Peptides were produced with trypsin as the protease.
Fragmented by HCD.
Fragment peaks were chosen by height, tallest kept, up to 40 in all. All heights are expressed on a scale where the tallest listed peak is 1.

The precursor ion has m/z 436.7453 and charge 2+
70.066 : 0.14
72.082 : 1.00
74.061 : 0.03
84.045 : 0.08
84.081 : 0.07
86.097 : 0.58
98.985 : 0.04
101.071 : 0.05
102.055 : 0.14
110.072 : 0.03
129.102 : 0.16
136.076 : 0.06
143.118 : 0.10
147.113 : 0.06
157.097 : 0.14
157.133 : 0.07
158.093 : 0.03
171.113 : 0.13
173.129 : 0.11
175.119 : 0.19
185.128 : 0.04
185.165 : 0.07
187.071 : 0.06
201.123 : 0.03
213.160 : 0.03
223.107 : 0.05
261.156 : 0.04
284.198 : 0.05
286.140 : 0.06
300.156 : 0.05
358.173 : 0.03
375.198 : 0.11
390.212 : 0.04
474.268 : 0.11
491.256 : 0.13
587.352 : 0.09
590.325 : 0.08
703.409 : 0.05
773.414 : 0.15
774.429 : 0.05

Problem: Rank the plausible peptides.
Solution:
1) VGELVAER | 99%

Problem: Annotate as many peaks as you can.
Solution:
72.082 Imm-V
84.045 Imm-E-H2O
86.097 Imm-L/I
102.055 Imm-E
129.102 a(2)
143.118 internal-VA-CO
157.097 b(2)
158.093 y(1)-NH3
171.113 internal-VA
175.119 y(1)
185.165 internal-LV-CO
187.071 internal-GE
213.160 internal-LV
284.198 internal-LVA
286.140 b(3)
300.156 internal-GEL
358.173 y(3)-NH3
375.198 y(3)
474.268 y(4)
587.352 y(5)
773.414 y(7)